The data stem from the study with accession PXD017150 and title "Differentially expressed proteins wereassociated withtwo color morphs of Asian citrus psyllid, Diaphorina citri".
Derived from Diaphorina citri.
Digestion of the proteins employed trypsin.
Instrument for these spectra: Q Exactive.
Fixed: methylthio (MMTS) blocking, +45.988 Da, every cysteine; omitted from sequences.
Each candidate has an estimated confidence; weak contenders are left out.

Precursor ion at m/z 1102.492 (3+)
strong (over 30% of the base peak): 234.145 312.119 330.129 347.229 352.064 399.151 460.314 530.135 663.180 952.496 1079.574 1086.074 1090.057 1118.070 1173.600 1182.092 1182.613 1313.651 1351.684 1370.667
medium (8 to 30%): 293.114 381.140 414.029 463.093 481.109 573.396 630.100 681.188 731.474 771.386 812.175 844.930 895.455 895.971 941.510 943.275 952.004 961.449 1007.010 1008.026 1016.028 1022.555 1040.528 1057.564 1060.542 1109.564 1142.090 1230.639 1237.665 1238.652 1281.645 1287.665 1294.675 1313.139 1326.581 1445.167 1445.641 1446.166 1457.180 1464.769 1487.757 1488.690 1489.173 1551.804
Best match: EAESCDCLQGFQLTHSLGGGTGSGM[Oxidation]GTLLISK
ID confidence: secure
Close rivals: none
Mods: oxidation on M25
Share of listed intensity explained: 69%
Cleavages seen: 23 of 31
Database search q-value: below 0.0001
Protein match: Tubulin beta chain (LOC103517423, A0A1S3DFH4)
Location: 123-154
Species: Diaphorina citri
Precursor neutral mass: 3304.454 Da
Stretches of unproven order: E1-E3, G10-F11, G20-T21, S23-M25, G26-T27, S31-K32
What each peak is: 234.15 -> y2+; 312.12 -> b3-H2O+; 330.13 -> b3+; 347.23 -> y3+; 352.06 -> internal SCD; 399.15 -> b4-H2O+; 414.03 -> internal CDC; 460.31 -> y4+; 481.11 -> internal ESCD; 573.40 -> y5+; 663.18 -> b6-H2O+; 681.19 -> b6+; 731.47 -> y7+; 812.18 -> b7-H2O+; 844.93 -> y18++; 895.46 -> y19++; 943.28 -> b8+; 952.00 -> y20++; 1007.01 -> y21-H2O++; 1016.03 -> y21++; 1022.56 -> y10+; 1079.57 -> y11+; 1086.07 -> y23-CH4SO++; 1109.56 -> y23-NH3++; 1118.07 -> y23++; 1173.60 -> y24-NH3++; 1182.09 -> y24++; 1237.67 -> y13+; 1238.65 -> y25++; 1294.68 -> y14+; 1313.14 -> y26++; 1313.65 -> y26++ M+1; 1351.68 -> y15+; 1370.67 -> y27++; 1445.17 -> y28++; 1464.77 -> y16+; 1488.69 -> y29++; 1551.80 -> y17+